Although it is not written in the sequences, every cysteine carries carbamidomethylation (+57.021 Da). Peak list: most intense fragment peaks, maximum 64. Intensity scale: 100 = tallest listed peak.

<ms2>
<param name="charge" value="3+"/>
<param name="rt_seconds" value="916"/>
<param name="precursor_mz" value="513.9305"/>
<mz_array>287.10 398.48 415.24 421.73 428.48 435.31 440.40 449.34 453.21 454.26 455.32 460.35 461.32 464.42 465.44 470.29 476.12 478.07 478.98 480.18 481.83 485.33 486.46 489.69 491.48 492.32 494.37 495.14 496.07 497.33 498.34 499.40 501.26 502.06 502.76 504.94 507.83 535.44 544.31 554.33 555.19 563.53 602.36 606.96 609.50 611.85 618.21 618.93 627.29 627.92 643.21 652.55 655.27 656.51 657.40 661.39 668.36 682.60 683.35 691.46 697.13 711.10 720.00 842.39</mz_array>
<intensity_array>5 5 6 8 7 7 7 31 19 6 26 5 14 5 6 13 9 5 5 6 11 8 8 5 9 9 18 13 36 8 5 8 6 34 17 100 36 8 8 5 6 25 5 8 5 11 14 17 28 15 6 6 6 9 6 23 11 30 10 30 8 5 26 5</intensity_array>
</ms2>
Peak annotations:
y4 453.21
y6 668.36
y8^2+ 449.34
y10^2+ 563.53
y11^2+ 627.29
y12^2+ 691.46
y13^2+ 720.00
b3 287.10
b4 415.24
b6 643.21
b10^2+ 544.31
b12^2+ 661.39
y9-H2O^2+ 504.94
b5-NH3 497.33
precursor-H2O^3+ 507.83
y4 isotope 454.26
Match: TGQQVETKSQPHSL (confidence 99%)
Molecular formula: C64H106N20O24
Calculated mass: 1538.7689 Da
Backbone bonds with an ion: 8 of 13
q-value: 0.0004
Residues whose order the peaks leave open: V5-E6, T7-K8, S9-Q10, P11-H12, S13-L14

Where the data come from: Sample conditions: run type: standard; material: synthetic tryptic peptide pool. Acquired on Orbitrap Fusion ETD with CID. Fragments were measured at unit resolution, so match them within 0.5 m/z. Sample: chemically synthesised peptides.